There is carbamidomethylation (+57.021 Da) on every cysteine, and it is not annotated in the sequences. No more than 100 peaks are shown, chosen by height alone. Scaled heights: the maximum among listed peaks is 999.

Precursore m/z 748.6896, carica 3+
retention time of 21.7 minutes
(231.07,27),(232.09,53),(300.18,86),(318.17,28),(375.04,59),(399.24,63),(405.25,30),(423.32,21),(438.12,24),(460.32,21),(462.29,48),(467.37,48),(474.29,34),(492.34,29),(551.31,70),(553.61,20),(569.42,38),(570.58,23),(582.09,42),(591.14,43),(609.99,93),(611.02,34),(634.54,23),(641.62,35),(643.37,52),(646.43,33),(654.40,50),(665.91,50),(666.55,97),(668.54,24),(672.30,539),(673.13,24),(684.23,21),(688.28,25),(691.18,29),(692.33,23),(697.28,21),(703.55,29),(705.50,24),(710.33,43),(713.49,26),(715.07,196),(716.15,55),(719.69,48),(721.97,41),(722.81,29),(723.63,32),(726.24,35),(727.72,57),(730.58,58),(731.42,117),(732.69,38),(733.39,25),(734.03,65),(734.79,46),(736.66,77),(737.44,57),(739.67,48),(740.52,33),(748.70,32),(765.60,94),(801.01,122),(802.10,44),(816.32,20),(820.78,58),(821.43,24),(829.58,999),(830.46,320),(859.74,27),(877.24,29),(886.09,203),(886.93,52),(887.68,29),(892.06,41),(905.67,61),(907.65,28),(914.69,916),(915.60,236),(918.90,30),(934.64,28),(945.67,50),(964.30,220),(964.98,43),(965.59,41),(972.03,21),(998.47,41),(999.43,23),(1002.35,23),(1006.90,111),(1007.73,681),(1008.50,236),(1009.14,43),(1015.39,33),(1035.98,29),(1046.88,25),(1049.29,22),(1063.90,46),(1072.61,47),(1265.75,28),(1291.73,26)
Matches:
* TESVGIGATHEVEGEGAKMEGR - confident
Modified residues: none
Molecular formula: C91H150N28O36S
Backbone bonds with an ion: 11 of 21
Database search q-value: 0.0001
Source protein: Uncharacterized protein (25N14.160, Q586K1)
Location: 992-1013
Measured neutral mass: 2243.047 Da
Order not shown by the fragments: T1-E2, E11-K18, M19-E20, G21-R22
Labelled peaks: {"231.07": "b2", "232.09": "y2", "300.18": "b3-H2O", "318.17": "b3", "492.34": "y4", "609.99": "y18+++", "672.30": "y20+++", "715.07": "y13++ or y21+++", "731.42": "y7-NH3", "765.60": "y14++", "801.01": "y15++", "816.32": "b9", "829.58": "y16++", "886.09": "y17++", "914.69": "y18++", "964.30": "y19++", "1006.90": "b20++", "1007.73": "y20++", "1291.73": "y12"}

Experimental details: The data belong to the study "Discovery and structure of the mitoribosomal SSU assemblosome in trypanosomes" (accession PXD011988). Derived from Trypanosoma brucei brucei TREU927. Sample details: strain: TREU927; material: affinity-purified mitoribosomal small subunit assembly intermediate. The peptides result from digestion with trypsin. Acquisition was done on LTQ Orbitrap Elite. MS2 resolution: low (0.5 m/z tolerance).